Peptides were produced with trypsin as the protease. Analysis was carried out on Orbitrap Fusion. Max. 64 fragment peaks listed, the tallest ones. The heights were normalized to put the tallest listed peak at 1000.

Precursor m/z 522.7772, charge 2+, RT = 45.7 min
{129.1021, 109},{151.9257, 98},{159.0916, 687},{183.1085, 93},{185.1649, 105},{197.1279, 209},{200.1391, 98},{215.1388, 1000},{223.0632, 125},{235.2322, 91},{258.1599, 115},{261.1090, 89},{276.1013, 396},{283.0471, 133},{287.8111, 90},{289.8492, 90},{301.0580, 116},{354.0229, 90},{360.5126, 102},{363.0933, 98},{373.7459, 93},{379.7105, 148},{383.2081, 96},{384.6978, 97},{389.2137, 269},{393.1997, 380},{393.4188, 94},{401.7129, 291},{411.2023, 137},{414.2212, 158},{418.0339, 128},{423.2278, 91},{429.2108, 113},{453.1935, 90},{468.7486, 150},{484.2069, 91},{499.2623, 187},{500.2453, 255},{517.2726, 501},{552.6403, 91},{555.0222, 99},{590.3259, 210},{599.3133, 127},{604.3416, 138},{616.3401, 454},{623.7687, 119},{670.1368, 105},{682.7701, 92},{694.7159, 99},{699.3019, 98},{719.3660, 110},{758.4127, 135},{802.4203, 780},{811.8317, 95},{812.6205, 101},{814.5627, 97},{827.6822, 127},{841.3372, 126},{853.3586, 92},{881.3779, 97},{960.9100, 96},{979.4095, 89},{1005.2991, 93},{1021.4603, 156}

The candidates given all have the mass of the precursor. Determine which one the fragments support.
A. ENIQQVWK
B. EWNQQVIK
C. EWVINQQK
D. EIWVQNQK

The answer is EIWVQNQK, option D. The b and y ion matches total 0 for A, 0 for B, 1 for C and 6 for D.

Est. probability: 0.98
Fragment annotation: 129.1021 (y1-H2O+), 159.0916 (imm. W), 215.1388 (a2+), 389.2137 (y3+), 393.1997 (y6-NH3++), 401.7129 (y6++), 411.2023 (b3-H2O+), 429.2108 (b3+), 499.2623 (y4-H2O+), 500.2453 (y4-NH3+), 517.2726 (y4+), 599.3133 (y5-NH3+), 616.3401 (y5+), 802.4203 (y6+)